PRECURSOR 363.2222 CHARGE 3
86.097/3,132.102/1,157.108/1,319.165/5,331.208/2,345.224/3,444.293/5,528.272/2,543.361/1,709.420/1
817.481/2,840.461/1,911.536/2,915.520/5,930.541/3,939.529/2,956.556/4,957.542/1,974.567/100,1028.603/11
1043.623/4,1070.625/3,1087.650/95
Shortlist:
* RRMTVVGRL, 0.90
Modifications: none | Precursor error: +0.3 ppm | Bond coverage: 5 of 8 | Protein: FAS-associated factor 2 (FAF2, Q96CS3) | Residues: 241-249 | Measured neutral mass: 1086.645 Da
Labelled peaks: 1087.650 precursor | 444.293 y4 | 956.556 b8 | 86.097 Imm-L/I | 345.224 y3 | 939.529 b8-NH3 | 528.272 b4-NH3 | 132.102 y1 | 157.108 b2++ | 543.361 y5

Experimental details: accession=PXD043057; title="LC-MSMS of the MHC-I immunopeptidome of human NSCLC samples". The material is from Homo sapiens. The sample: material: lung tumor tissue; clinical group: non-small cell lung carcinoma; extract: MHC class I immunoprecipitation (W6/32), eluted peptides. Prep note: protease digestion skipped. MS instrument: orbitrap.